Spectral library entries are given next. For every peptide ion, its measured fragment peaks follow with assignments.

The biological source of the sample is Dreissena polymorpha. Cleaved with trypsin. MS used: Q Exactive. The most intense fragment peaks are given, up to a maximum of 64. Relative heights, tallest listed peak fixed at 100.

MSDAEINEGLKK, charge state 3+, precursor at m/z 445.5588
mz 102.0552 abund 14 "imm E"; mz 104.0531 abund 55 "imm M"; mz 112.0868 abund 2; mz 115.0501 abund 2; mz 129.1022 abund 45 "y1-H2O"; mz 130.0862 abund 7 "y1-NH3"; mz 136.0753 abund 2; mz 143.1179 abund 19;
mz 146.0633 abund 17; mz 147.1124 abund 11 "y1"; mz 149.0445 abund 10; mz 155.0810 abund 2; mz 157.0603 abund 12; mz 159.0762 abund 14; mz 167.0553 abund 19; mz 171.1132 abund 5;
mz 173.0917 abund 8; mz 175.0710 abund 6; mz 175.1188 abund 8; mz 187.0711 abund 13; mz 191.0850 abund 9 "a2"; mz 197.1278 abund 3; mz 201.0865 abund 13; mz 203.0662 abund 21;
mz 213.4130 abund 9; mz 215.1387 abund 3; mz 219.0794 abund 3 "b2"; mz 225.0431 abund 6; mz 228.1337 abund 2; mz 244.0919 abund 7; mz 256.0915 abund 2 "internal SDA-H2O"; mz 274.1021 abund 14 "internal SDA";
mz 275.2068 abund 13 "y2"; mz 301.1125 abund 10 "internal NEG"; mz 316.1117 abund 2 "internal DAE"; mz 324.9888 abund 3; mz 333.1874 abund 3; mz 341.0182 abund 8; mz 355.0717 abund 3; mz 359.0278 abund 100;
mz 363.4991 abund 2; mz 372.5023 abund 2; mz 375.1490 abund 3; mz 378.1703 abund 6; mz 385.1353 abund 3; mz 403.1377 abund 7; mz 405.1428 abund 2 "b4"; mz 414.1963 abund 7 "internal INEG";
mz 429.0890 abund 5; mz 514.7255 abund 3; mz 532.1686 abund 13; mz 534.1741 abund 2; mz 556.3447 abund 5 "y5-H2O"; mz 574.3549 abund 8 "y5"; mz 590.3233 abund 10; mz 671.3723 abund 6 "y6-NH3";
mz 688.3978 abund 23 "y6"; mz 719.3684 abund 11; mz 775.4181 abund 2; mz 784.4465 abund 3; mz 801.4825 abund 19 "y7"; mz 930.5253 abund 3 "y8"; mz 1001.5806 abund 5; mz 1002.5674 abund 3
ID confidence: confident

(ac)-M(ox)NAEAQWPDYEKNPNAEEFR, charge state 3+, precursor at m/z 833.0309
mz 175.1191 abund 24 "y1"; mz 186.0873 abund 23 "internal NA"; mz 186.1243 abund 12; mz 190.0532 abund 100 "b1"; mz 200.1032 abund 17 "internal AQ"; mz 200.1389 abund 7; mz 201.0869 abund 7 "internal AE"; mz 213.0866 abund 24 "internal PD";
mz 213.3856 abund 14; mz 213.4106 abund 6; mz 217.0826 abund 6; mz 228.1336 abund 19; mz 240.0975 abund 6 "b2-CH4SO"; mz 283.1399 abund 5 "internal PNA"; mz 287.1498 abund 5; mz 299.1729 abund 7;
mz 304.0960 abund 68 "b2"; mz 311.1348 abund 15 "b3-CH4SO"; mz 315.1295 abund 29 "internal NAE"; mz 322.1866 abund 23 "y2"; mz 329.1466 abund 13 "internal EAQ"; mz 331.1252 abund 17; mz 342.1780 abund 18; mz 375.1342 abund 39 "b3";
mz 376.1454 abund 16; mz 386.1694 abund 13 "internal NAEA"; mz 430.1989 abund 5; mz 451.2314 abund 14 "y3"; mz 503.3015 abund 15; mz 504.1755 abund 12 "b4"; mz 505.1935 abund 23 "internal PDYE"; mz 575.2092 abund 5 "b5";
mz 580.2664 abund 6 "y4"; mz 633.2851 abund 12 "internal PDYEK"; mz 651.3120 abund 5 "y5"; mz 729.3185 abund 6; mz 730.3079 abund 5; mz 748.3281 abund 6 "y6-NH3"; mz 765.3448 abund 5 "y6"; mz 796.3617 abund 5 "y13-NH3 2+";
mz 804.8694 abund 37 "y13 2+"; mz 862.4059 abund 96 "y7"; mz 889.3857 abund 6 "y14-NH3 2+"; mz 897.9100 abund 21 "y14 2+"; mz 915.5160 abund 5; mz 953.4323 abund 7 "y15-NH3 2+"; mz 955.5385 abund 69; mz 976.4498 abund 51 "y8";
mz 978.4811 abund 6; mz 997.9545 abund 6; mz 998.4775 abund 6; mz 1083.5968 abund 14; mz 1104.5404 abund 32 "y9"; mz 1106.5194 abund 5; mz 1121.6488 abund 13; mz 1122.6449 abund 26;
mz 1123.6099 abund 5; mz 1212.6370 abund 26; mz 1233.5823 abund 14 "y10"; mz 1235.7285 abund 16; mz 1396.6548 abund 16 "y11"; mz 1511.6892 abund 6 "y12"; mz 1591.6985 abund 5 "y13-NH3"; mz 1608.7285 abund 68 "y13"
ID confidence: confident

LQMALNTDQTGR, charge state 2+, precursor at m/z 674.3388
mz 101.0713 abund 5 "imm Q"; mz 102.0553 abund 2; mz 104.0532 abund 2 "imm M"; mz 110.0715 abund 15; mz 112.0875 abund 2 "imm R-NH3"; mz 120.0807 abund 5; mz 129.1028 abund 10; mz 131.1180 abund 55;
mz 136.0755 abund 9; mz 157.1335 abund 3 "internal AL-CO"; mz 158.0921 abund 5 "y1-NH3"; mz 175.0901 abund 3 "internal MA-CO"; mz 175.1189 abund 18 "y1"; mz 185.1284 abund 2 "internal AL"; mz 197.1281 abund 5; mz 203.0853 abund 9 "internal MA";
mz 208.0964 abund 11; mz 214.1541 abund 6 "a2"; mz 215.1386 abund 14; mz 225.1233 abund 27 "b2-NH3"; mz 232.1106 abund 2 "internal QM-CO"; mz 232.1399 abund 9 "y2"; mz 242.1499 abund 97 "b2"; mz 244.0920 abund 2 "internal DQ";
mz 250.1181 abund 8; mz 260.1043 abund 3 "internal QM"; mz 261.0874 abund 6; mz 278.1148 abund 5; mz 288.2029 abund 25; mz 316.1658 abund 8; mz 331.1415 abund 6 "internal QMA"; mz 333.1873 abund 9 "y3";
mz 356.1639 abund 2 "b3-NH3"; mz 373.1903 abund 19 "b3"; mz 426.2086 abund 2; mz 427.1994 abund 5 "b4-NH3"; mz 443.2375 abund 3 "y4-H2O"; mz 444.2267 abund 11 "b4"; mz 461.2472 abund 29 "y4"; mz 576.2722 abund 9 "y5";
mz 608.7883 abund 7 "y11-H2O 2+"; mz 632.3386 abund 3; mz 677.3223 abund 21 "y6"; mz 731.4027 abund 6; mz 773.3509 abund 2 "y7-H2O"; mz 774.3349 abund 10 "y7-NH3"; mz 791.3641 abund 50 "y7"; mz 793.4568 abund 2;
mz 887.4258 abund 5 "b8"; mz 904.4487 abund 46 "y8"; mz 908.4870 abund 2; mz 957.4980 abund 26; mz 958.4659 abund 6 "y9-NH3"; mz 975.2727 abund 2; mz 975.4857 abund 55 "y9"; mz 1044.5012 abund 2;
mz 1054.5160 abund 2; mz 1062.5121 abund 8; mz 1071.5332 abund 7; mz 1088.5190 abund 5 "y10-H2O"; mz 1089.4943 abund 7 "y10-NH3"; mz 1106.5248 abund 100 "y10"; mz 1108.5094 abund 2; mz 1217.5580 abund 9 "y11-NH3"
ID confidence: confident